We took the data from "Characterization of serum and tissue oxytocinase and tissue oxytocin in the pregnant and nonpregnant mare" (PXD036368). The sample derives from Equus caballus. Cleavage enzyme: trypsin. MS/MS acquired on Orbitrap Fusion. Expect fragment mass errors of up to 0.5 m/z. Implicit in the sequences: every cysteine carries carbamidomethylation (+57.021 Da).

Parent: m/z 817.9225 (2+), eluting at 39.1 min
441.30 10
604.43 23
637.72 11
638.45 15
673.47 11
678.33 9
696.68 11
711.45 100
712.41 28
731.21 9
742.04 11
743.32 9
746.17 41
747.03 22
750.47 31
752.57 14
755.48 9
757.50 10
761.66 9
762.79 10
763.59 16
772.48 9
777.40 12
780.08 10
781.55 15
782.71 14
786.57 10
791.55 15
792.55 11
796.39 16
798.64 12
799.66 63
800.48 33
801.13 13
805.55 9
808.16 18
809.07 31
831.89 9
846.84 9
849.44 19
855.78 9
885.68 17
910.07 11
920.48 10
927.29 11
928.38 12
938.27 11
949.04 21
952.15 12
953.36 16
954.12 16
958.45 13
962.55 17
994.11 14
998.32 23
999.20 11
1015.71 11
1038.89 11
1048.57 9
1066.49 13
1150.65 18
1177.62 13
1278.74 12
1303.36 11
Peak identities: y6 750.47; y7 849.44; y8 962.55; y10 1150.65; y11 1278.74; b7 673.47; b8 786.57; p-H2O^2 809.07
Candidate peptides:
1) GGELQSTLVFEEIGR (probable)
Modifications: none
Molecular formula: C71H115N19O25
Calculated mass: 1633.8312 Da
Bond coverage: 5 of 14